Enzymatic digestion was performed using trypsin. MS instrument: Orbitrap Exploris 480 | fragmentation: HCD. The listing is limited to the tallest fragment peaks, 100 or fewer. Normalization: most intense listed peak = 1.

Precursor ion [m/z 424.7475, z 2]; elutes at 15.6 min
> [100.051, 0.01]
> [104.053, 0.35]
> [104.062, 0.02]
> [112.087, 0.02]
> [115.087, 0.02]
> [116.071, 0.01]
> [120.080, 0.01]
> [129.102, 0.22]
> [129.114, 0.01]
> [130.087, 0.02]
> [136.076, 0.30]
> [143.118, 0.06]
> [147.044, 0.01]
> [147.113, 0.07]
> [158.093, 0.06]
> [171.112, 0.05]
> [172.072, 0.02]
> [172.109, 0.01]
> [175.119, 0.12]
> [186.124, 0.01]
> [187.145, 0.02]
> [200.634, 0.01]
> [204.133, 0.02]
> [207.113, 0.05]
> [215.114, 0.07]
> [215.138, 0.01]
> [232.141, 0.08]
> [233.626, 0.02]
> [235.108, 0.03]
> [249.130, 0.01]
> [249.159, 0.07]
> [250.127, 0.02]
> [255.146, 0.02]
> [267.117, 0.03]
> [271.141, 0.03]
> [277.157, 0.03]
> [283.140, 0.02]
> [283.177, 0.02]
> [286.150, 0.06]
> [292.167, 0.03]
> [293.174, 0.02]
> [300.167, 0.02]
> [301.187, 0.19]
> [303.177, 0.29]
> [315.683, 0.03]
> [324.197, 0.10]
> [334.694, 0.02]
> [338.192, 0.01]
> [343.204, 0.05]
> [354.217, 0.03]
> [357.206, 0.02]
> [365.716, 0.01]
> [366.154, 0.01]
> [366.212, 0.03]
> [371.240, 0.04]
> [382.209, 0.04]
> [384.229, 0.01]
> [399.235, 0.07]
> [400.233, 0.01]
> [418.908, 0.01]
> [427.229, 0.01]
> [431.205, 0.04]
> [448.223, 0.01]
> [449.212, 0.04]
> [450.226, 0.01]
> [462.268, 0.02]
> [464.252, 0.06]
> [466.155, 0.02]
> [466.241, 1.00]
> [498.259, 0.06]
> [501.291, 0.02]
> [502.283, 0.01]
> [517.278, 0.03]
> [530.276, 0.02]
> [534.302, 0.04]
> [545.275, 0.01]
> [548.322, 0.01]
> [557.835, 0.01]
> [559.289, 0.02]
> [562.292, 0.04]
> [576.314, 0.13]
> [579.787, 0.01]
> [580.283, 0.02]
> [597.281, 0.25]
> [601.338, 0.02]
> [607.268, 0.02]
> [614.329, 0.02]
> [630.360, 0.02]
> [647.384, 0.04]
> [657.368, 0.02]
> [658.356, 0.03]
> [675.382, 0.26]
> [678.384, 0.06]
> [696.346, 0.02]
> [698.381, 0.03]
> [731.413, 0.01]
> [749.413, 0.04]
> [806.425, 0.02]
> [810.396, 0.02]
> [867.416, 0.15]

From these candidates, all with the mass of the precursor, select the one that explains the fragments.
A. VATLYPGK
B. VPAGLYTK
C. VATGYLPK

(A)
The b and y ion matches total 7 for A, 3 for B and 4 for C.

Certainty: 0.99
Peak assignments: 129.102 (y1-H2O), 130.087 (y1-NH3), 136.076 (imm(Y)), 143.118 (a2), 147.113 (y1), 171.112 (b2), 186.124 (y2-H2O), 204.133 (y2), 283.177 (y3-H2O), 301.187 (y3), 366.212 (y7-H2O^2), 464.252 (y4), 678.384 (y6), 731.413 (y7-H2O), 749.413 (y7)
Likely also present: LYKGNVMYAGR [z=3] - 175.119 (y1), 232.141 (y2), 277.157 (b2), 303.177 (y3), 462.268 (b4), 466.241 (y4), 576.314 (b5), 597.281 (y5), 675.382 (b6), 696.346 (y6), 806.425 (b7), 810.396 (y7), 867.416 (y8)